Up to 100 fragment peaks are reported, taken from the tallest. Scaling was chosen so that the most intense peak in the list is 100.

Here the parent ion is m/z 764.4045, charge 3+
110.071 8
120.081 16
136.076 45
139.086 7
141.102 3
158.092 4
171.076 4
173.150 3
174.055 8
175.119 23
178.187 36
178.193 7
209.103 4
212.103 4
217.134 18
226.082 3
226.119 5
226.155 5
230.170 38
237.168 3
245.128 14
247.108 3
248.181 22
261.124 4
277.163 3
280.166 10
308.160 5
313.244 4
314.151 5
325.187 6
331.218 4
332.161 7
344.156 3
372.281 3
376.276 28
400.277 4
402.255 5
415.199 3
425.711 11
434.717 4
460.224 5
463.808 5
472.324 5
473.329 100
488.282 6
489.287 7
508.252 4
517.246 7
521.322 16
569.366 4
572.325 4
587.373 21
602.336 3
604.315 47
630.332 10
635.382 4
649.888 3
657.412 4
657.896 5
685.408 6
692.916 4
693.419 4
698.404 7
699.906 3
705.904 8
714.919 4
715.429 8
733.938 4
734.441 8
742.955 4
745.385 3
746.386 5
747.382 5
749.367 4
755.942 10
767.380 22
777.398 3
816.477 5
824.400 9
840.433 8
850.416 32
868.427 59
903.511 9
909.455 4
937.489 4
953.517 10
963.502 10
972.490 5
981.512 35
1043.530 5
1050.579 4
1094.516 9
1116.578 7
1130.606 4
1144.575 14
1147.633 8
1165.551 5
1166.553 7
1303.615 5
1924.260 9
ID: [+229.1629]-TASDYTLYPFSTQNPK[+229.1629] (confidence 99%)
Molecular formula: C99[13C]8H161N21[15N]2O32; Theoretical neutral mass: 2290.1887 Da; Mass error: +1.3 ppm; Organism: Homo sapiens; Measured neutral mass: 2290.192 Da; Peptide ends: one end was not made by the enzyme; Order not fixed by the main ion series: none
Fragment matches: 120.081 -> immonium F | 136.076 -> immonium Y | 212.103 -> internal NP | 217.134 -> internal PF-CO | 230.170 -> tag ion | 237.168 -> y2++ | 245.128 -> internal PF | 261.124 -> internal YP | 314.151 -> internal PFS-H2O | 331.218 -> b1 | 332.161 -> internal PFS | 344.156 -> internal TQN | 376.276 -> y1 | 402.255 -> b2 | 473.329 -> y2 | 489.287 -> b3 | 587.373 -> y3 | 604.315 -> b4 | 698.404 -> y4-NH3 | 715.429 -> y4 | 749.367 -> b5-H2O | 767.380 -> b5 | 816.477 -> y5 | 840.433 -> a6 | 850.416 -> b6-H2O | 868.427 -> b6 | 903.511 -> y6 | 953.517 -> a7 | 963.502 -> b7-H2O | 972.490 -> y15-NH3++ | 981.512 -> b7 | 1050.579 -> y7 | 1116.578 -> a8 | 1130.606 -> y8-NH3 | 1144.575 -> b8 | 1147.633 -> y8

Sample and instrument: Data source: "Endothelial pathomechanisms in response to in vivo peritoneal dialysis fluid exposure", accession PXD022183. Species sampled: Homo sapiens. Protein digestion was performed with trypsin. Measured on Q Exactive (HCD).